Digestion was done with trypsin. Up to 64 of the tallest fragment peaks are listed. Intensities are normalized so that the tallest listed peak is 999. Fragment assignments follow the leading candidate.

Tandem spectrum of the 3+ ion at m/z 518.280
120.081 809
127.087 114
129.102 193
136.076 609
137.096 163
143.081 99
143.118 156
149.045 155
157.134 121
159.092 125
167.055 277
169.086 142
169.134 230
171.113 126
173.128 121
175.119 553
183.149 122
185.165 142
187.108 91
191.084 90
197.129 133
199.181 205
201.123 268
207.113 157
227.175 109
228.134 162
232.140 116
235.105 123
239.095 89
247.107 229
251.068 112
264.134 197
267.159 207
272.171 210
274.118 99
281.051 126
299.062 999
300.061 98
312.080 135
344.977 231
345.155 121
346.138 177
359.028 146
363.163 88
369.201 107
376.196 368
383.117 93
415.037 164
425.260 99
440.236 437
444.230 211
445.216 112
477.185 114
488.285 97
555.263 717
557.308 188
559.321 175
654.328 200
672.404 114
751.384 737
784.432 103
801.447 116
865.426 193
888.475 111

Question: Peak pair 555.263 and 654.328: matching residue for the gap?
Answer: They sit 99.065 apart, and that matches valine (V) (residue mass 99.068).

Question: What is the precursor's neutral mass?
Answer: (m/z − 1.00728) × 3 = 1551.818 Da.

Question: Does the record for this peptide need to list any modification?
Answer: No, there is none to report.

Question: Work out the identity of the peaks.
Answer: 175.119 [y1], 232.140 [y2], 369.201 [y3], 440.236 [y4], 555.263 [y5], 654.328 [y6], 751.384 [y7], 376.196 [y7(2+)], 865.426 [y8], 363.163 [b3], 274.118 [b2-H2O], 345.155 [b3-H2O], 346.138 [b3-NH3], 557.308 [b5-H2O], 784.432 [b7-H2O], 264.134 [a2], 136.076 [Y immonium]

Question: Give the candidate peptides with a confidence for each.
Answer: QYAVILNPVDAHGR
Est. probability: 99%

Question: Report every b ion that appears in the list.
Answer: b3.

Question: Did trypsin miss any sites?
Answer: None were missed.

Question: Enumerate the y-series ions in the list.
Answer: y1, y2, y3, y4, y5, y6, y7 and y8.